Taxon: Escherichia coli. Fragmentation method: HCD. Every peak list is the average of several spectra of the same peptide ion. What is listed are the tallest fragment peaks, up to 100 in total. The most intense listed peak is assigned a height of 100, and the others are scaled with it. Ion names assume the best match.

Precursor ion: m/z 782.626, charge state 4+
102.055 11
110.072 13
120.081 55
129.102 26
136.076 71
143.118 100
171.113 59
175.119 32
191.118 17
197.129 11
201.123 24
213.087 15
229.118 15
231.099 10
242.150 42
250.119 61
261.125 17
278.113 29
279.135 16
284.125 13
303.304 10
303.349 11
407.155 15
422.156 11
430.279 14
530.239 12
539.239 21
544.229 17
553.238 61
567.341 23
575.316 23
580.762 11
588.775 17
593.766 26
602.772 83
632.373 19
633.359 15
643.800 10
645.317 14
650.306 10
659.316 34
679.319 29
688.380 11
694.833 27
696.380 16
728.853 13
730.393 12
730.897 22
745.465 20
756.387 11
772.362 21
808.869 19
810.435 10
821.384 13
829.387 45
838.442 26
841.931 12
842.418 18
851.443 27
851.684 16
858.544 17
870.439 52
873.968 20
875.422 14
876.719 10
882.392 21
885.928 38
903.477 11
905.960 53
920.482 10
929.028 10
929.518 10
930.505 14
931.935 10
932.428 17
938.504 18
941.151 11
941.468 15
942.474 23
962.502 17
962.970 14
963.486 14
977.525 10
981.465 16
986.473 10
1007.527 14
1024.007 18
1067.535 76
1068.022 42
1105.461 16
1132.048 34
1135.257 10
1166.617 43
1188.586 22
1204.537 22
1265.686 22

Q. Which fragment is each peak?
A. 175.119 -> y1 | 575.316 -> y5 | 821.384 -> y7 | 643.800 -> y11^2+ | 679.319 -> y12^2+ | 728.853 -> y13^2+ | 772.362 -> y14^2+ | 829.387 -> y15^2+ | 885.928 -> y16^2+ | 942.474 -> y17^2+ | 1024.007 -> y18^2+ | 1132.048 -> y20^2+ | 1188.586 -> y21^2+ | 875.422 -> y23^3+ | 986.473 -> y26^3+ | 171.113 -> b2 | 242.150 -> b3 | 143.118 -> a2 | 102.055 -> imm. E | 110.072 -> imm. H | 120.081 -> imm. F | 136.076 -> imm. Y

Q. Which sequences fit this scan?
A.
1. GIAFDTM(ox)LESYILNSVAGRHDMDSLAER, probability 99%

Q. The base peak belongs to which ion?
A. The ion a2 accounts for m/z 143.118: the first 2 residues (GI), charge 1+, minus CO.

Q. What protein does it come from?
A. DNA polymerase I (polA, P00582), residues 437 to 464.

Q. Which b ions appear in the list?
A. b2 and b3.

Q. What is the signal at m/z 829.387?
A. Ion y15^2+ is the peak at m/z 829.387: the last 15 residues (NSVAGRHDMDSLAER), charge 2+.